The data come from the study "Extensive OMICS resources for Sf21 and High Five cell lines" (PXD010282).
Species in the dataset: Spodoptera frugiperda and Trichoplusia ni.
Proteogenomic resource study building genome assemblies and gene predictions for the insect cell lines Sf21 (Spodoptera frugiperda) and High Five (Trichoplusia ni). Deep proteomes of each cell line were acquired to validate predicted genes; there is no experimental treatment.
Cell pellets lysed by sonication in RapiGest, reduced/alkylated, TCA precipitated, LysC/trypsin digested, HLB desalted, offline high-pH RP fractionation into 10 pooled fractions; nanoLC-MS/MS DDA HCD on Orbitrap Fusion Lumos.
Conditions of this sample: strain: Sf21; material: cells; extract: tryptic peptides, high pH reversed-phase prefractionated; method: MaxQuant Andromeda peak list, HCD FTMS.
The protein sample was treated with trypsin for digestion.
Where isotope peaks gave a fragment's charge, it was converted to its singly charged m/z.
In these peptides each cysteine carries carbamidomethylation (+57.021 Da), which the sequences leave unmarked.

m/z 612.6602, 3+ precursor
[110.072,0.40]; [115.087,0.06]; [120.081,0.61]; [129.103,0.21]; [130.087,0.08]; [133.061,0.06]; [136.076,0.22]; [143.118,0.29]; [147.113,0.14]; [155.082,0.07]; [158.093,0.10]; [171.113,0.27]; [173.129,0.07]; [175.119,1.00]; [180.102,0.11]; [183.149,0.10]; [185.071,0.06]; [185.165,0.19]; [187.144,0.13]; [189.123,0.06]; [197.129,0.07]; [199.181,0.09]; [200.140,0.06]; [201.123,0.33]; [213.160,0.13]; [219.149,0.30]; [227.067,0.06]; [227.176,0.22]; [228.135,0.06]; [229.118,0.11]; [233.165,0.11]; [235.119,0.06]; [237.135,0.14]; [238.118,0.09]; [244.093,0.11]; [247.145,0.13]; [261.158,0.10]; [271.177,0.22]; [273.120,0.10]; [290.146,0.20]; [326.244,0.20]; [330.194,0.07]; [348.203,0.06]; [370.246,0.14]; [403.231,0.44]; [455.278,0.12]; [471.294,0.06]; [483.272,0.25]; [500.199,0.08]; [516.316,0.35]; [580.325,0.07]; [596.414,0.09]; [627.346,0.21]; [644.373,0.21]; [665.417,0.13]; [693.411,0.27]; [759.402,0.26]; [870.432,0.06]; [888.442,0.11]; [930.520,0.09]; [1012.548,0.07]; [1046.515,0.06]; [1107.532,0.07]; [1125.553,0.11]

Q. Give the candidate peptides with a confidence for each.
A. FVVHPLPGTEDQLIDR
Conf.: very high, 99%

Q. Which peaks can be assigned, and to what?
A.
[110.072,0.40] [imm(H)]; [115.087,0.06] [none]; [120.081,0.61] [imm(F)]; [129.103,0.21] [none]; [130.087,0.08] [none]; [133.061,0.06] [none]; [136.076,0.22] [none]; [143.118,0.29] [none]; [147.113,0.14] [none]; [155.082,0.07] [internal-PG]; [158.093,0.10] [y1-NH3]; [171.113,0.27] [none]; [173.129,0.07] [none]; [175.119,1.00] [y1]; [180.102,0.11] [none]; [183.149,0.10] [none]; [185.071,0.06] [none]; [185.165,0.19] [none]; [187.144,0.13] [none]; [189.123,0.06] [none]; [197.129,0.07] [none]; [199.181,0.09] [internal-LI-CO]; [200.140,0.06] [none]; [201.123,0.33] [internal-ID-CO]; [213.160,0.13] [none]; [219.149,0.30] [a2]; [227.067,0.06] [none]; [227.176,0.22] [internal-LI]; [228.135,0.06] [none]; [229.118,0.11] [internal-ID]; [233.165,0.11] [none]; [235.119,0.06] [internal-HP]; [237.135,0.14] [internal-VH]; [238.118,0.09] [none]; [244.093,0.11] [internal-DQ]; [247.145,0.13] [b2]; [261.158,0.10] [none]; [271.177,0.22] [none]; [273.120,0.10] [y2-NH3]; [290.146,0.20] [y2]; [326.244,0.20] [none]; [330.194,0.07] [none]; [348.203,0.06] [internal-HPL]; [370.246,0.14] [none]; [403.231,0.44] [y3]; [455.278,0.12] [a4]; [471.294,0.06] [none]; [483.272,0.25] [b4]; [500.199,0.08] [internal-PGTED]; [516.316,0.35] [y4]; [580.325,0.07] [b5]; [596.414,0.09] [none]; [627.346,0.21] [y5-NH3]; [644.373,0.21] [y5]; [665.417,0.13] [a6]; [693.411,0.27] [b6]; [759.402,0.26] [y6]; [870.432,0.06] [y7-H2O]; [888.442,0.11] [y7]; [930.520,0.09] [b9-H2O]; [1012.548,0.07] [none]; [1046.515,0.06] [y9]; [1107.532,0.07] [none]; [1125.553,0.11] [y10-H2O]

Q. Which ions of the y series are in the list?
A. y1, y2, y3, y4, y5, y6, y7 and y9.

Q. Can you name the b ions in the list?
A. b2, b4, b5 and b6.